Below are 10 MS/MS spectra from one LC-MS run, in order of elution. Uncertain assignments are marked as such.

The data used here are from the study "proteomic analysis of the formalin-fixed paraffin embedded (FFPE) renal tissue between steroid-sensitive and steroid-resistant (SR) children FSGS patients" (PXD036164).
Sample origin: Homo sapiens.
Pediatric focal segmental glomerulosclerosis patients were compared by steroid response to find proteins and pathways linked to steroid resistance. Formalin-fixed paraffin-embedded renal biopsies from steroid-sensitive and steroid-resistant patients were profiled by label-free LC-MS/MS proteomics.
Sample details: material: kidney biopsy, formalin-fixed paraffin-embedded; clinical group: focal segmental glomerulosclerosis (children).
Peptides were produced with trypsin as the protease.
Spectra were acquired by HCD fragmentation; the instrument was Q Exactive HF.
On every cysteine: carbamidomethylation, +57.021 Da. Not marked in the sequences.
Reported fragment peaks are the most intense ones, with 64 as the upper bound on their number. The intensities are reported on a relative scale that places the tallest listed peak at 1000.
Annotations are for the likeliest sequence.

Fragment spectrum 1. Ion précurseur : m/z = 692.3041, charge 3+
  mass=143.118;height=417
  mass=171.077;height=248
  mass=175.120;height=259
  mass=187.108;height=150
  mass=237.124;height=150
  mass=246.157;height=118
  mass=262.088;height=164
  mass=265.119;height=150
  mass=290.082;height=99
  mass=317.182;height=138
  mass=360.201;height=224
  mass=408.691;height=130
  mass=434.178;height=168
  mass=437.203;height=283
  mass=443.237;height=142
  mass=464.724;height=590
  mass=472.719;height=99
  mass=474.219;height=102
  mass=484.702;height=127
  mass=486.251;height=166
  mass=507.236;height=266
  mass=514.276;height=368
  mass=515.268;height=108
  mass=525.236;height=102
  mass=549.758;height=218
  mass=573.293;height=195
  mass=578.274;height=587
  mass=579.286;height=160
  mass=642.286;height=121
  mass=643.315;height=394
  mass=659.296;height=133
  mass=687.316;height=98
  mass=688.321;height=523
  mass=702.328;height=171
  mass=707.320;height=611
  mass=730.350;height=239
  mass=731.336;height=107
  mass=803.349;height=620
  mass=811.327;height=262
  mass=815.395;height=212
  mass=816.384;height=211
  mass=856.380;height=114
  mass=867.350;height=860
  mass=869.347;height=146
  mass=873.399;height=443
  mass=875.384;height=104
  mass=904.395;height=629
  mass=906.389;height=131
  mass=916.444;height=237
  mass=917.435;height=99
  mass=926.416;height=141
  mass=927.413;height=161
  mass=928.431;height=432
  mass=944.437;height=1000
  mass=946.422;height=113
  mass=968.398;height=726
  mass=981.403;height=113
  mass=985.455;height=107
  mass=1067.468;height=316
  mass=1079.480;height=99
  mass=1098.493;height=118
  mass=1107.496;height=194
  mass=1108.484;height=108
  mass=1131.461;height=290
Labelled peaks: y1+ = 175.120; y2+ = 246.157; y3+ = 360.201; y4+ = 507.236; y5+ = 578.274; y6+ = 707.320; y7+ = 867.350; y7++ = 434.178; y8+ = 968.398; y8++ = 484.702; y9+ = 1131.461; b5+ = 573.293; b6+ = 688.321; b7+ = 816.384; b7++ = 408.691; b8+ = 873.399; b8++ = 437.203; b9+ = 944.437; b9++ = 472.719; b10+ = 1107.496; y4-CH4SO+ = 443.237; y5-CH4SO+ = 514.276; y6-CH4SO+ = 643.315; y7-CH4SO+ = 803.349; y8-CH4SO+ = 904.395; y9-CH4SO+ = 1067.468; b8-NH3+ = 856.380; b9-NH3+ = 927.413; a2+ = 187.108; a9+ = 916.444; int YT-CO = 237.124; int TC = 262.088; int YT = 265.119; int CE = 290.082; int K[+14.0157]ESD = 474.219
Rank 1: DVK[+14.0157]ESDQGAYTCEAM[+15.9949]NAR, probability 50%; DVKE[+14.0157]SDQGAYTCEAM[+15.9949]NAR, probability 20%; D[+14.0157]VKESDQGAYTCEAM[+15.9949]NAR, probability 15%; other, probability 15%
These differ only in where the modification sits.

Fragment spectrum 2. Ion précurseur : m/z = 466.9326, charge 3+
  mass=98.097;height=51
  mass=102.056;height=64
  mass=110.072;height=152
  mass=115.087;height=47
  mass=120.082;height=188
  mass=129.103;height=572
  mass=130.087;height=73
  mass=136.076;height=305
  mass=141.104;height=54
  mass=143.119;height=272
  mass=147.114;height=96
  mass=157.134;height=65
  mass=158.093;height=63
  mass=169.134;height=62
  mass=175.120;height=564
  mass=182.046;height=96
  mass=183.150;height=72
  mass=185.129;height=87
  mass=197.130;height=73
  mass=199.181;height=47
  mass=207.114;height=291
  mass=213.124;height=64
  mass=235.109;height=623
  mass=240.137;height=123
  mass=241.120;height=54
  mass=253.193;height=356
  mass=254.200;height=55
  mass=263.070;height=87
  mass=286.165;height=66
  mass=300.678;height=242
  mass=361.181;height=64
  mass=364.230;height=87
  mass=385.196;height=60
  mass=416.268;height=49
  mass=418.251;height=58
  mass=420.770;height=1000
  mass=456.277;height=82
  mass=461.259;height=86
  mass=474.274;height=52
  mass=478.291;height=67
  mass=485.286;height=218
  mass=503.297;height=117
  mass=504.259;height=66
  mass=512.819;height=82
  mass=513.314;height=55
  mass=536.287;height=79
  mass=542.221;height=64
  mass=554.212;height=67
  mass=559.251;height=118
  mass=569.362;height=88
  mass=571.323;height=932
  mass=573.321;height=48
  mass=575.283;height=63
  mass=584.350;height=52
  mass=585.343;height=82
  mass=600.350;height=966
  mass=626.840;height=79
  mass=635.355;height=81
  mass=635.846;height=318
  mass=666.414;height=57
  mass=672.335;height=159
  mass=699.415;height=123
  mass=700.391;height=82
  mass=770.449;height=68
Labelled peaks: y1+ = 175.120; y3+ = 361.181; y4+ = 474.274; y5+ = 571.323; y5++ = 286.165; y6++ = 364.230; y7++ = 420.770; y8++ = 478.291; y10++ = 635.846; b4+ = 559.251; b5+ = 672.335; y1-NH3+ = 158.093; y10-H2O++ = 626.840; b2-H2O+ = 240.137; b2-NH3+ = 241.120; b4-NH3+ = 542.221; parent-NH3+++ = 461.259; immonium E = 102.056
Rank 1: KEWDLK[+28.0313]PIADR, probability 90%

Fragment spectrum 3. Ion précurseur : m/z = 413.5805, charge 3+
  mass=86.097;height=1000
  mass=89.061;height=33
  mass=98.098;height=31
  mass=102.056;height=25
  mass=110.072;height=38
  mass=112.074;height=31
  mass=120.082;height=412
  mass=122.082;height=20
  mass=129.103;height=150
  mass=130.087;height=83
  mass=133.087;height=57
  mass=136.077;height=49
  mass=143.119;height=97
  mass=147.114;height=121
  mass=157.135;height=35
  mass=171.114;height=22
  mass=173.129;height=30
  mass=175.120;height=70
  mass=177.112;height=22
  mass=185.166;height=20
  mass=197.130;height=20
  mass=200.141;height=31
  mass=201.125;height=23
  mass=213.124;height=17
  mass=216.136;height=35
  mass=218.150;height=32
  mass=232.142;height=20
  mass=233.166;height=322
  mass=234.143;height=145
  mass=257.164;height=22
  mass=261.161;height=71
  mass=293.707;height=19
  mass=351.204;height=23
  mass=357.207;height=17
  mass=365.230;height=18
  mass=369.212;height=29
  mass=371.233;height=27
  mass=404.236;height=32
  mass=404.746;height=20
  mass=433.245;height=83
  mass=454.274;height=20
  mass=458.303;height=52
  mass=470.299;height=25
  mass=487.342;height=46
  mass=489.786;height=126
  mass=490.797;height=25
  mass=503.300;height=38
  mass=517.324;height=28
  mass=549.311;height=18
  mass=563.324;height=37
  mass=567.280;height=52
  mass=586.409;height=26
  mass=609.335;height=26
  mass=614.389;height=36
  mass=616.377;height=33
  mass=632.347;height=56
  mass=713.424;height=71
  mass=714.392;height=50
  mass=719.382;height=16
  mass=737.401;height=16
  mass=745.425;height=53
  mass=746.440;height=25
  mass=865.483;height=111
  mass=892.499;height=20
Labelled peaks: y1+ = 147.114; y2+ = 234.143; y5+ = 609.335; y8+ = 865.483; y8++ = 433.245; y9++ = 489.786; y10++ = 563.324; b2+ = 261.161; b9++ = 503.300; y1-H2O+ = 129.103; y1-NH3+ = 130.087; y2-H2O+ = 216.136; a2+ = 233.166; int IG-CO = 143.119; int IG = 171.114; int GK[+14.0157] = 200.141; int GGK[+14.0157] = 257.164; immonium L/I = 86.097; immonium E = 102.056; immonium F = 120.082
Rank 1: LFIGGK[+14.0157]FVESK, probability 70%; LFIGGKFVE[+14.0157]SK, probability 5%; other, probability 25%
These differ only in where the modification sits.

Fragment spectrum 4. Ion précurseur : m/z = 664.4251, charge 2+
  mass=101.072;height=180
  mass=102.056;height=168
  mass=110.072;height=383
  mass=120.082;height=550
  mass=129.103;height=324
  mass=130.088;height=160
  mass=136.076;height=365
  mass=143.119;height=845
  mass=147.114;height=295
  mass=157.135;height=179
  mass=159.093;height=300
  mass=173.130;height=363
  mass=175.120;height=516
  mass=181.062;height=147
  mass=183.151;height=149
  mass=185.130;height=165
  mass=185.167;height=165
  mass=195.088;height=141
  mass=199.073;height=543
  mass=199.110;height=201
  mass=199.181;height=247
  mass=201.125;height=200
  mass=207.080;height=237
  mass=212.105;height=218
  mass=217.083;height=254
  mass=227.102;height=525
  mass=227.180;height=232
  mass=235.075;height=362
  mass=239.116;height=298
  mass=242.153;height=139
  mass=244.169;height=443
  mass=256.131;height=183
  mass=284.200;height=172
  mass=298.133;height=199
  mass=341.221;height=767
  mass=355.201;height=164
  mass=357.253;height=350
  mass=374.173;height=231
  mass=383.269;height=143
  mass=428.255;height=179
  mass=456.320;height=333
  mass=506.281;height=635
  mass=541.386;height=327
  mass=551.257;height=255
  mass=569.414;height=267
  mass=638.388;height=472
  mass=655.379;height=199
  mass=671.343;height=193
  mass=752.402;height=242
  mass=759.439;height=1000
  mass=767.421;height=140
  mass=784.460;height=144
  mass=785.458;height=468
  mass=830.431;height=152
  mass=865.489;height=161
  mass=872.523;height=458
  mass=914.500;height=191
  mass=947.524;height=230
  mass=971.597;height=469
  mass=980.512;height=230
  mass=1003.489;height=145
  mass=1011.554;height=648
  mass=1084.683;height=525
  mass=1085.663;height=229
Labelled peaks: y1+ = 175.120; y7+ = 759.439; y8+ = 872.523; y9+ = 971.597; y10+ = 1084.683; b2+ = 244.169; b3+ = 357.253; b4+ = 456.320; b5+ = 569.414; y8-NH3++ = 428.255
Rank 1: TK[+14.0157]LVLPSLISSR, probability 40%; other, probability 60%

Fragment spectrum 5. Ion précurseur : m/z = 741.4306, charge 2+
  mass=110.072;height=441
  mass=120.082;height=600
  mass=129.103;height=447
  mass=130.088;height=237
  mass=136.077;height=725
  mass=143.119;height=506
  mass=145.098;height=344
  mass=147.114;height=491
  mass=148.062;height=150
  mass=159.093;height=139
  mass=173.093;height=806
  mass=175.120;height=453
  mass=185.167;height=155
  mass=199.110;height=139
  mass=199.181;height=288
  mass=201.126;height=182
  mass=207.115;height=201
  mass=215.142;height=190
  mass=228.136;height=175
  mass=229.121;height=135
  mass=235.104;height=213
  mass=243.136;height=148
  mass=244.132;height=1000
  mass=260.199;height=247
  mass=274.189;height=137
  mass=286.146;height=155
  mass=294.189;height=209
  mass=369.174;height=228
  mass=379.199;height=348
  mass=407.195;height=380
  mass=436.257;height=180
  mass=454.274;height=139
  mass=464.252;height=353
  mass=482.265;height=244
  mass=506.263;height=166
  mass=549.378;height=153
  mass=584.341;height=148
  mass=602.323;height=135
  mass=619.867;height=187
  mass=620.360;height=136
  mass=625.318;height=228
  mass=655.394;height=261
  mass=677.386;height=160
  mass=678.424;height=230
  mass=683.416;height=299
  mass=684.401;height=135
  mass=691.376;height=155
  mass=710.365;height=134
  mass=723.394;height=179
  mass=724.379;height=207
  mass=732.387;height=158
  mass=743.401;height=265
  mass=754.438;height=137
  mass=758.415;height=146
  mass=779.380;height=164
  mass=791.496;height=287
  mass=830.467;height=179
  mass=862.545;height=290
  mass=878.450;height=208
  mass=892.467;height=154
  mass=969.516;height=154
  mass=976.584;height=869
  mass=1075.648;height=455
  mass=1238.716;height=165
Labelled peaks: y1+ = 147.114; y4+ = 549.378; y5+ = 678.424; y6+ = 791.496; y7+ = 862.545; y8+ = 976.584; y9+ = 1075.648; y10+ = 1238.716; y10++ = 619.867; y11++ = 655.394; b2+ = 173.093; b3+ = 244.132; b4+ = 407.195; b5+ = 506.263; y1-H2O+ = 129.103; y1-NH3+ = 130.088; a2+ = 145.098; a4+ = 379.199; int IE-CO = 215.142; int IE = 243.136; immonium F = 120.082; immonium Y = 136.077
Rank 1: TAAYVNAIEK[+28.0313]VFK, probability 85%; other, probability 15%

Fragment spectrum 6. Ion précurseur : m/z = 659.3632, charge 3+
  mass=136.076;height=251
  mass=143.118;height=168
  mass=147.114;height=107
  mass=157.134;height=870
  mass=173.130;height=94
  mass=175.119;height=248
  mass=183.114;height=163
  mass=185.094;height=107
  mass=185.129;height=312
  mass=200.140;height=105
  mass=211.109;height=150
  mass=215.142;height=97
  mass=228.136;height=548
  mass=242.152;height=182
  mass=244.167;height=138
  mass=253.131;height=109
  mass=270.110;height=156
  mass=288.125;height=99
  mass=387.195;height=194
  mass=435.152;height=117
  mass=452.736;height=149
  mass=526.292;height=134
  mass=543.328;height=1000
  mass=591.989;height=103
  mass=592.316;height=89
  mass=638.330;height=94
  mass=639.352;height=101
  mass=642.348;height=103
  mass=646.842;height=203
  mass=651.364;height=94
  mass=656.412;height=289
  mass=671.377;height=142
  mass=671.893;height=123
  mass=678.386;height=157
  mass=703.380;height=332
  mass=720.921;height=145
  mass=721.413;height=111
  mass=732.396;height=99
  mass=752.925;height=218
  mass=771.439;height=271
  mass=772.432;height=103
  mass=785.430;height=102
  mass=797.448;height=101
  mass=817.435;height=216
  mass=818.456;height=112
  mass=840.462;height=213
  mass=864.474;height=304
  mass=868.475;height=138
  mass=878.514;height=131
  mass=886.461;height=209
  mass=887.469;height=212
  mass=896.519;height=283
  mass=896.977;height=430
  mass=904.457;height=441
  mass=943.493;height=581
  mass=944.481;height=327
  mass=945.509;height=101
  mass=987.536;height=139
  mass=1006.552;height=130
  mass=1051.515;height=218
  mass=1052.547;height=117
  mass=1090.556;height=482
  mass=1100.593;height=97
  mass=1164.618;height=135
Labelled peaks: y1+ = 147.114; y8+ = 904.457; y8++ = 452.736; y9+ = 1051.515; y10+ = 1164.618; y11++ = 646.842; y12++ = 703.380; y13++ = 752.925; y14++ = 817.435; b2+ = 185.129; b3+ = 242.152; y8-CH4SO+ = 840.462; y8-H2O+ = 886.461; y9-CH4SO+ = 987.536; y11-NH3++ = 638.330; y13-CH4SO++ = 720.921; y16-H2O++ = 887.469; y17-NH3++ = 944.481; a2+ = 157.134
Rank 1: ALGTEVIQLFPEK[+28.0313]GNM[+15.9949]GK, probability 70%; ALGTEVIQLFP[+15.9949]EK[+28.0313]GNMGK, probability 5%; other, probability 25%
These differ only in where the modification sits.

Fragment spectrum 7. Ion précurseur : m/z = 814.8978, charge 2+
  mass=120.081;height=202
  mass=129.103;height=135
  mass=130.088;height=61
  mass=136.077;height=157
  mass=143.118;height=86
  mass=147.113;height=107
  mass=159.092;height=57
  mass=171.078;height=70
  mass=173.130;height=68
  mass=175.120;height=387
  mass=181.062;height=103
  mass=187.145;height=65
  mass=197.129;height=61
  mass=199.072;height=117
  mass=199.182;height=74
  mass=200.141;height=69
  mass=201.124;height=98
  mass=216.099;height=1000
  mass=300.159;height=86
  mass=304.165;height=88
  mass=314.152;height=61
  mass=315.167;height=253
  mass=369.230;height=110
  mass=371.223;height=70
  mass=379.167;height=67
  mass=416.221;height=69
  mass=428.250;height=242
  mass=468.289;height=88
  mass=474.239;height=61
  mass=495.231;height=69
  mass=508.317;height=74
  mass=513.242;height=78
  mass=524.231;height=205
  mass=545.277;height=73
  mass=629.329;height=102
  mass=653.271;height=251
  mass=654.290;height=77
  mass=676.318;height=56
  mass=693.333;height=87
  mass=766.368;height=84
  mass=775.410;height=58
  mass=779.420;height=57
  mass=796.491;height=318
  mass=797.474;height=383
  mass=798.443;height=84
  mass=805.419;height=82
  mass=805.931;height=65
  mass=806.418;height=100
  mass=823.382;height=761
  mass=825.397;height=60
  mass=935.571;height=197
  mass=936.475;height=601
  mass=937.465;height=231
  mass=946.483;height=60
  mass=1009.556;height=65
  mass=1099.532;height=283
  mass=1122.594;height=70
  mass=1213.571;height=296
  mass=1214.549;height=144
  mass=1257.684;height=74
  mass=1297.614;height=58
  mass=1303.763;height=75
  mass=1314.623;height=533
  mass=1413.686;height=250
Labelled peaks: y1+ = 175.120; y3+ = 524.231; y4+ = 653.271; y5+ = 766.368; y6+ = 823.382; y7+ = 936.475; y8+ = 1099.532; y9+ = 1213.571; y10+ = 1314.623; y11+ = 1413.686; b2+ = 216.099; b3+ = 315.167; b4+ = 416.221; b6+ = 693.333; b7+ = 806.418; y10-NH3+ = 1297.614; b2-NH3+ = 199.072; b5-NH3+ = 513.242; int VT-CO = 173.130; int VT = 201.124; int GIE = 300.159; immonium Y = 136.077; immonium W = 159.092
Rank 1: SQVTNYLGIEW[+31.9898]MR, probability 55%; SQVTNYLGIEWM[+31.9898]R, probability 35%
These differ only in where the modification sits.

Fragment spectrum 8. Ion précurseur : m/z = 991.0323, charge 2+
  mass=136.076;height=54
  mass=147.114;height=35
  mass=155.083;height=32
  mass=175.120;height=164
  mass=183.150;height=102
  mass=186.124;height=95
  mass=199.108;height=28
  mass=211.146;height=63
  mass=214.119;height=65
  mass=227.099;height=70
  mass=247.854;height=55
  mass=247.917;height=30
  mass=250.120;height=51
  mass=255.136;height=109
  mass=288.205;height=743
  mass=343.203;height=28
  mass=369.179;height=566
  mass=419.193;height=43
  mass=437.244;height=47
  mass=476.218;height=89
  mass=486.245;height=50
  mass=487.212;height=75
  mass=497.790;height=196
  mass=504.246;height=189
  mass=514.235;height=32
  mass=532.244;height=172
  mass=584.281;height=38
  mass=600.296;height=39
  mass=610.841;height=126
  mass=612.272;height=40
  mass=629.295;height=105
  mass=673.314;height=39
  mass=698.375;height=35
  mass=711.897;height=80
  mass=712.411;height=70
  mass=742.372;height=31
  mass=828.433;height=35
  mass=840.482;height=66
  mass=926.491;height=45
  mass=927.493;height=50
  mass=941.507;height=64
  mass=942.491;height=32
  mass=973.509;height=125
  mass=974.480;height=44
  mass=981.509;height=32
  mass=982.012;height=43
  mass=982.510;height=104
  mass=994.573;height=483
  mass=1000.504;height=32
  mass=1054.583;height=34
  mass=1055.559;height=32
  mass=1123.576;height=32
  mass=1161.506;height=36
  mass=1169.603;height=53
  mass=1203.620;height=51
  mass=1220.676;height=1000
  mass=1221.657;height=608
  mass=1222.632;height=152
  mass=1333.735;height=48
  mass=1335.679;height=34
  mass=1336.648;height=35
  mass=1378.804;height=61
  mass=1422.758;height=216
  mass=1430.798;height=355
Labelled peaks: none
Rank 1: not identified

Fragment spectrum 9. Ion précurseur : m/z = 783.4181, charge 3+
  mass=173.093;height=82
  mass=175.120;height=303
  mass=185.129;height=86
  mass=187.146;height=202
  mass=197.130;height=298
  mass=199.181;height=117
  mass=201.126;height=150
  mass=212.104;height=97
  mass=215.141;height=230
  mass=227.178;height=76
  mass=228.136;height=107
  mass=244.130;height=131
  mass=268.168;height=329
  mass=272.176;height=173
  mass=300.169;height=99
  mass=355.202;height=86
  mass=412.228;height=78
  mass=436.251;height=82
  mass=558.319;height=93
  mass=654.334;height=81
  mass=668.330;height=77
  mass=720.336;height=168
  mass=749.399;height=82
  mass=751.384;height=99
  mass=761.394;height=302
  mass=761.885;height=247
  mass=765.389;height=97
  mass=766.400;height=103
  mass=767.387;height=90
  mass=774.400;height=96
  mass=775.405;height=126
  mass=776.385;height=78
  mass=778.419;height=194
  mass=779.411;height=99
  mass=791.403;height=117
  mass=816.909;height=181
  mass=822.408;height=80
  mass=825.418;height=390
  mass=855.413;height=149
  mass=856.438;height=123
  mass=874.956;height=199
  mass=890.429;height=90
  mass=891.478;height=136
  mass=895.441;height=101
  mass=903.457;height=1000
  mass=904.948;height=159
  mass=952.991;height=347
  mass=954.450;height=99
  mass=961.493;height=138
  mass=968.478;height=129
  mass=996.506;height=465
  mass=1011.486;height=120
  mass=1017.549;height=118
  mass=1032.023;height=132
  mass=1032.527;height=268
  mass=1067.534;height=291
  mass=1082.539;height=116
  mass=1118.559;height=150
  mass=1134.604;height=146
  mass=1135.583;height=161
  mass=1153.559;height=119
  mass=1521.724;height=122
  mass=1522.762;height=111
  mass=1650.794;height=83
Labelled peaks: y1+ = 175.120; y6+ = 778.419; y9+ = 1134.604; y13++ = 761.394; y14++ = 825.418; y15++ = 874.956; y16++ = 903.457; y17++ = 952.991; y18++ = 996.506; y19++ = 1032.023; y20++ = 1067.534; b2+ = 215.141; y14-NH3++ = 816.909; b2-H2O+ = 197.130; b3-H2O+ = 268.168; a2+ = 187.146; int TA = 173.093; int VQ = 228.136; int TAA = 244.130; int WL-CO = 272.176; int WL = 300.169; y19++ M+1 = 1032.527
Rank 1: LTAASVGVQGSGWGWLGFNK[+28.0313]ER, probability 85%; other, probability 15%

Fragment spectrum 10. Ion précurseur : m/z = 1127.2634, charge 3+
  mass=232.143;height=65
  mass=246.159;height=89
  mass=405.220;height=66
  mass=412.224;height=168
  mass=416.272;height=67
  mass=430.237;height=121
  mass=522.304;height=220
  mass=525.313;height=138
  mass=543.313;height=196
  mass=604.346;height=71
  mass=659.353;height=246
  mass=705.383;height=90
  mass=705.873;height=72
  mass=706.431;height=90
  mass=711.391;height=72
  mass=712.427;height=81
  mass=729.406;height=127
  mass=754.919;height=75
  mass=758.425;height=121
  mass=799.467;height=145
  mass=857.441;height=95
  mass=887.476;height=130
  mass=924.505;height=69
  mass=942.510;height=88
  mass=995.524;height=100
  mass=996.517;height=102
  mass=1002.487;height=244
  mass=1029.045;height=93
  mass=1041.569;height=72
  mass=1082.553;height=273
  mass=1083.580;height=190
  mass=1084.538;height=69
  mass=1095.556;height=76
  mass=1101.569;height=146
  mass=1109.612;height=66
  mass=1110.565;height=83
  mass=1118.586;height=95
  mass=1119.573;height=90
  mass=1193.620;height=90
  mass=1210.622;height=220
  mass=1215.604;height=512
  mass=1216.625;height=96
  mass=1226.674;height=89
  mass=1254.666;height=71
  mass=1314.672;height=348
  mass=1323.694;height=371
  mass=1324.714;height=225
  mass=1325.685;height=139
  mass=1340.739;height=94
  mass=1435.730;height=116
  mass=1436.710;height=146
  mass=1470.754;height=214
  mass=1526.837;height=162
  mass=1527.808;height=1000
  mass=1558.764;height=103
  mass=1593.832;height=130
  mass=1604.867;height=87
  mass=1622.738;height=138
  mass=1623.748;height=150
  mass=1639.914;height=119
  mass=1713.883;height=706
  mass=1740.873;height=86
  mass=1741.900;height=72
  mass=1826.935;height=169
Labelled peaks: y2+ = 246.159; y4+ = 522.304; y6+ = 706.431; y9+ = 995.524; y10+ = 1082.553; y11+ = 1210.622; y12+ = 1323.694; y15+ = 1593.832; y16+ = 1740.873; b8+ = 712.427; b9+ = 799.467; b14+ = 1340.739; b16+ = 1526.837; b17+ = 1639.914; b21++ = 1029.045; y21-H2O++ = 1118.586; y25-H2O++ = 1325.685; b12-NH3+ = 1109.612; b13-H2O++ = 604.346; b15-H2O++ = 705.383; b15-NH3++ = 705.873; b16-H2O++ = 754.919; b19-NH3+ = 1826.935
Rank 1: AALSAGK[+14.0157]VSPETVDSVIM[+15.9949]GNVLQSSSDAIYLAR, probability 35%; other, probability 65%